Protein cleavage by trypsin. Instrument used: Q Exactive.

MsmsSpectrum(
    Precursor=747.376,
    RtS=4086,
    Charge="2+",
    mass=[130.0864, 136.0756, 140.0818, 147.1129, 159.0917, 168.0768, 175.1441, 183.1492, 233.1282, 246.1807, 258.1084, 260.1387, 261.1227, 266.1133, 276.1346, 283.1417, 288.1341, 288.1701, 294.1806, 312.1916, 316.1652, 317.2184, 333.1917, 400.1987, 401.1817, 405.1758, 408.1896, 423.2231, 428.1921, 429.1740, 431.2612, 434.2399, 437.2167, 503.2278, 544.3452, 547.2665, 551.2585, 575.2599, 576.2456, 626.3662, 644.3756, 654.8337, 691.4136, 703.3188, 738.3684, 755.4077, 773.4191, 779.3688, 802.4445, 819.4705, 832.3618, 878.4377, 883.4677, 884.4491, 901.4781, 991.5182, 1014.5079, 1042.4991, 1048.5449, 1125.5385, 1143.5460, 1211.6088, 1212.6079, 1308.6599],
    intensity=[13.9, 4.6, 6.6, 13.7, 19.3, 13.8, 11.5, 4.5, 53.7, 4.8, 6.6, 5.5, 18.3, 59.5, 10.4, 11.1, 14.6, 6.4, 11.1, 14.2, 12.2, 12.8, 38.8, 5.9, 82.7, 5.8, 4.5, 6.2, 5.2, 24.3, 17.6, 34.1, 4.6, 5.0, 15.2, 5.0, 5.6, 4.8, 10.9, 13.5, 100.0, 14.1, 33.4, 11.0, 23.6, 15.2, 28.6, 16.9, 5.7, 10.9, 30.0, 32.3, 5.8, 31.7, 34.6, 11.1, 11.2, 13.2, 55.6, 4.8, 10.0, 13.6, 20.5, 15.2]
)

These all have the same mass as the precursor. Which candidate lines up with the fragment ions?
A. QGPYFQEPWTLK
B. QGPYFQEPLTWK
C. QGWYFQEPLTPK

B
b and y ions matched to peaks: 9 for A, 11 for B and 3 for C.

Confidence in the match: firm
Assigned peaks: y5 644.3756 | b3-NH3 266.1133 | y8 1048.5449 | int. PY-CO 233.1282 | y2 333.1917 | y7 901.4781 | y3 434.2399 | y7-NH3 884.4491 | b7-H2O 832.3618 | y6 773.4191 | b4-NH3 429.1740 | parent-H2O++ 738.3684 | imm(W) 159.0917 | int. PY 261.1227 | y10 1308.6599 | y6-H2O 755.4077 | int. TW 288.1341 | int. PLT 312.1916 | y10++ 654.8337 | y1-NH3 130.0864 | b2-H2O 168.0768 | y1 147.1129 | y9 1211.6088 | y5-H2O 626.3662 | b9-H2O 1042.4991 | y2-NH3 316.1652 | int. PLT-H2O 294.1806 | b3 283.1417 | b6-H2O 703.3188 | b5-NH3 576.2456 | int. FQ 276.1346 | b10-H2O 1143.5460 | int. QE 258.1084 | int. FQE 405.1758 | y7-H2O 883.4677 | int. TW-CO 260.1387 | b4-H2O 428.1921 | b5-H2O 575.2599 | imm(Y) 136.0756 | int. PYF 408.1896